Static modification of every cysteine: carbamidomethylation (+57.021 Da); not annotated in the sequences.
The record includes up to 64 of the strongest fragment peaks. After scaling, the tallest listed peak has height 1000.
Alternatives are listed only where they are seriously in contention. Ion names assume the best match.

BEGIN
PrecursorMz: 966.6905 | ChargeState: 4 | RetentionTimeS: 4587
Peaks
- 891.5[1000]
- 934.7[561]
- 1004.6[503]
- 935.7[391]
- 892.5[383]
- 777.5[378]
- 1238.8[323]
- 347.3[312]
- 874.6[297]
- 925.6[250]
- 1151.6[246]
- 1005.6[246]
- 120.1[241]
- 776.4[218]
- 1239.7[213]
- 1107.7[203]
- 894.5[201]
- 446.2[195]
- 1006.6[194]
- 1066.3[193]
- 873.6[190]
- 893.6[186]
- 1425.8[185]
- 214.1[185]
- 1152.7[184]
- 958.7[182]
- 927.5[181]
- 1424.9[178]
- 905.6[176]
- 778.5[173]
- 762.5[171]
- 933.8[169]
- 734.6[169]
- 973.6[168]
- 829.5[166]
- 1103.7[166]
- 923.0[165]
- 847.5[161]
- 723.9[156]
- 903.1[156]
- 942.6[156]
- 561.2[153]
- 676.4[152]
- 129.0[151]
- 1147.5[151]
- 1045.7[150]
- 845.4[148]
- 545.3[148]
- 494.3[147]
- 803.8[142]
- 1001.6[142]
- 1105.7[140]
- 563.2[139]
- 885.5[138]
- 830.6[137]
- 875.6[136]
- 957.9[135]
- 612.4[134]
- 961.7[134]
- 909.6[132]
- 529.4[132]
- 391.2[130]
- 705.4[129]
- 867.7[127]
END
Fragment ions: 347.3 [y3] | 561.2 [y5] | 676.4 [y6] | 777.5 [y7] | 891.5 [y8] | 1004.6 [y9] | 1151.6 [y10] | 1238.8 [y11] | 214.1 [b2] | 776.4 [b7] | 847.5 [b8] | 1147.5 [b11] | 829.5 [b8-H2O] | 446.2 [y4 or y8(2+)] | 120.1 [imm(F)] | 778.5 [y7 iso1] | 892.5 [y8 iso1] | 1005.6 [y9 iso1] | 1152.7 [y10 iso1] | 1239.7 [y11 iso1]
Best hit: VNPSTNYAQTAGGGAGM(+15.99)AGLM(+15.99)GDSGAAGESFINTDDVSLK [0.90]
Mods: oxidation on M17 and oxidation on M21
Calculated mass: 3862.7262 Da
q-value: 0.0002
Order not fixed by the main ion series: V1-N2, P3-Y7, Q9-A11, G12-E29, D36-V37, S38-K40

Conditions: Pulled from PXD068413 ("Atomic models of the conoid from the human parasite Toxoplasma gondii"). Biological source: Toxoplasma gondii. The peptides result from digestion with trypsin. The instrument was Orbitrap Eclipse. Fragment masses are of low resolution, good to about 0.5 m/z.